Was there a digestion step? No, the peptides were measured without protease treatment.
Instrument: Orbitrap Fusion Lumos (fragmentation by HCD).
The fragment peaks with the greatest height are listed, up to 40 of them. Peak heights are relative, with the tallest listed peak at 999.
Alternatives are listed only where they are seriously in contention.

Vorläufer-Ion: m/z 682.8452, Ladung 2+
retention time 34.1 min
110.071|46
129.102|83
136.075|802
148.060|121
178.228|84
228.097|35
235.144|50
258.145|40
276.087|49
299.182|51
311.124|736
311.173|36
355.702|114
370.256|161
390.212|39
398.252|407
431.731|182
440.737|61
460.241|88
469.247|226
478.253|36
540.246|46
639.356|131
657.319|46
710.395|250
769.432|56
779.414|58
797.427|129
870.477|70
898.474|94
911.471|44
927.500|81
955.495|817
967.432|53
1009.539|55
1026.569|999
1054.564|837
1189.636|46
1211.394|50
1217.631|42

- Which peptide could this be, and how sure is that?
  1. RAAVPSGASTGVYE, probability 0.99

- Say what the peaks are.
  * 136.075 = immonium Y
* 148.060 = y1
* 258.145 = internal TGV
* 299.182 = b3
* 311.124 = y2
* 355.702 = b8^2
* 370.256 = a4
* 390.212 = b9-18^2
* 398.252 = b4
* 440.737 = b10-18^2
* 469.247 = b11-18^2
* 478.253 = b11^2
* 639.356 = b7
* 710.395 = b8
* 769.432 = a9
* 779.414 = b9-18
* 797.427 = b9
* 870.477 = a10
* 898.474 = b10
* 927.500 = a11
* 955.495 = b11
* 967.432 = y10
* 1026.569 = a12
* 1054.564 = b12
* 1189.636 = a13
* 1217.631 = b13

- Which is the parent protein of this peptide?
  phosphopyruvate hydratase (F2D4W3, Hordeum vulgare), residues 38 to 51; the same sequence is also encoded elsewhere (other genes: 2).